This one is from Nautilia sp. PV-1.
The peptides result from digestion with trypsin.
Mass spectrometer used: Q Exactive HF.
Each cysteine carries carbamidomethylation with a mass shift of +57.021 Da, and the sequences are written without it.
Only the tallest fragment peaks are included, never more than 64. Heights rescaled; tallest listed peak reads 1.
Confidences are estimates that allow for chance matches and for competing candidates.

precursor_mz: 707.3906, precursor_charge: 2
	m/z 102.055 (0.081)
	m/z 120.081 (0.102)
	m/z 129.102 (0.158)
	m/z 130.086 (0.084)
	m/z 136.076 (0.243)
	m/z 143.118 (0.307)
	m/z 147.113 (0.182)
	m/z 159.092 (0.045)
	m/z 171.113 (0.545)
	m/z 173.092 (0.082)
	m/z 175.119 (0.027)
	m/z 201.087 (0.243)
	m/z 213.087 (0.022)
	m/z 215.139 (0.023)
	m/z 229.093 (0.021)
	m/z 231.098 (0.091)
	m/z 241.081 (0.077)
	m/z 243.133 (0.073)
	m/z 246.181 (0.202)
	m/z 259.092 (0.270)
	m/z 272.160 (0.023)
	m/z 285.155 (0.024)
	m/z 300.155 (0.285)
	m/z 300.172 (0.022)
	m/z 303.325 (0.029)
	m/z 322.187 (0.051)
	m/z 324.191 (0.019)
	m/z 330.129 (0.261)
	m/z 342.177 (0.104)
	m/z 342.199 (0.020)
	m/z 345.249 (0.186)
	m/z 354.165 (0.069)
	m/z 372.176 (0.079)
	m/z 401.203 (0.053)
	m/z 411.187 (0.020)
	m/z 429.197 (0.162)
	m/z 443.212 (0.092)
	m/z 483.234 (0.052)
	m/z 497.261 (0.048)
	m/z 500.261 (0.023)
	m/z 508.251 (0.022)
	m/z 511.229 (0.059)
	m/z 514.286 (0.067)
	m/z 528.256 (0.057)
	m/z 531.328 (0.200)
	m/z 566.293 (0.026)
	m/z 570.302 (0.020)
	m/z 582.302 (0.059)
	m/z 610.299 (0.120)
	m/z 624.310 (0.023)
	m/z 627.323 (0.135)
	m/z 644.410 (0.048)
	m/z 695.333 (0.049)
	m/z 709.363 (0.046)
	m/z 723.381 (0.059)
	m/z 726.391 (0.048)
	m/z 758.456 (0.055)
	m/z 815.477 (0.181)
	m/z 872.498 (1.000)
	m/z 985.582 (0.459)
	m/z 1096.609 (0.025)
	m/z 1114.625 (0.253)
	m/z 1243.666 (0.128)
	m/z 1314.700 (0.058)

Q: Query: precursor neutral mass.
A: Evaluating 2 × (m/z − 1.00728) gives 1412.767 Da.

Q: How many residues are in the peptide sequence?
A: Length: 13 residues.

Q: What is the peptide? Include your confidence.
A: VAEELGGNLWVVK 99%

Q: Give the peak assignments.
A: 102.055: imm E, 129.102: y1-H2O, 130.086: y1-NH3, 143.118: a2, 147.113: y1, 159.092: imm W, 171.113: b2, 173.092: int(AE-CO), 201.087: int(AE), 215.139: int(EL-CO), 229.093: int(GGN), 231.098: int(EE-CO), 241.081: int(EE-H2O), 243.133: int(EL), 246.181: y2, 259.092: int(EE), 272.160: a3, 285.155: int(GNL), 300.155: b3, 300.172: int(LW), 330.129: int(AEE), 342.177: int(LGGN), 345.249: y3, 354.165: int(EEL-H2O), 372.176: int(EEL), 401.203: a4, 411.187: b4-H2O, 429.197: b4, 443.212: int(AEEL), 531.328: y4, 644.410: y5, 758.456: y6, 815.477: y7, 872.498: y8, 985.582: y9, 1096.609: y10-H2O, 1114.625: y10, 1243.666: y11, 1314.700: y12

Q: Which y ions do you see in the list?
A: y1, y2, y3, y4, y5, y6, y7, y8, y9, y10, y11 and y12.

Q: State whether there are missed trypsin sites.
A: There are none.

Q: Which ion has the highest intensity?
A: Peak at m/z 872.498, assigned y8: the last 8 residues (GGNLWVVK), charge 1+.

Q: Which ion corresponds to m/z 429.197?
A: The signal at m/z 429.197 is annotated b4: the first 4 residues (VAEE), charge 1+.